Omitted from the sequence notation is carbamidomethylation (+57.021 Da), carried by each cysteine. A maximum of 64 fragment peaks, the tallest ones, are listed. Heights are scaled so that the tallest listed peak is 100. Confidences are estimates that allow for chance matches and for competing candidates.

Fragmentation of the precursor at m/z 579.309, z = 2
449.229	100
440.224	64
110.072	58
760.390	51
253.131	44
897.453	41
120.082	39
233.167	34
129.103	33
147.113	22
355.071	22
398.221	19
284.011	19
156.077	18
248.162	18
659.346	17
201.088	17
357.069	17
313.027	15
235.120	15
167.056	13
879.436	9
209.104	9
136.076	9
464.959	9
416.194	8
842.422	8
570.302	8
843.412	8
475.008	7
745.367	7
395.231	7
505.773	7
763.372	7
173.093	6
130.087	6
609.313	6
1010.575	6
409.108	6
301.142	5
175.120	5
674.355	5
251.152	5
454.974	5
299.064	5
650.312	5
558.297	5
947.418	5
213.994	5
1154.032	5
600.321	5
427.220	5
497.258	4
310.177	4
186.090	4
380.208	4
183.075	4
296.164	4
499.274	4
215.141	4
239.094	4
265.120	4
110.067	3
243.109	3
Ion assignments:
- 110.072: Imm-H
- 120.082: Imm-F
- 129.103: y1-H2O
- 130.087: y1-NH3
- 136.076: Imm-Y
- 147.113: y1
- 233.167: a2
- 248.162: y2
- 251.152: internal LH
- 265.120: internal TY
- 380.208: b3-H2O
- 395.231: y3
- 398.221: b3
- 440.224: y7-H2O^2
- 449.229: y7^2
- 497.258: y8-NH3^2
- 499.274: b4
- 505.773: y8^2
- 558.297: y4
- 570.302: parent-H2O^2
- 600.321: b5
- 659.346: y5
- 745.367: b6-H2O
- 760.390: y6
- 763.372: b6
- 879.436: y7-H2O
- 897.453: y7
Candidate: FLHTTYFTK
How sure: 99%
Next best: none found
Monoisotopic mass: 1156.5917 Da
Matched intensity: 64%
Bond coverage: 8 of 8
From protein: Metastasis-associated protein MTA3 (MTA3, Q9BTC8)
Taxon: Homo sapiens
Residues whose order the peaks leave open: none

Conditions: The sample was sourced from Homo sapiens. Ions fragmented via HCD.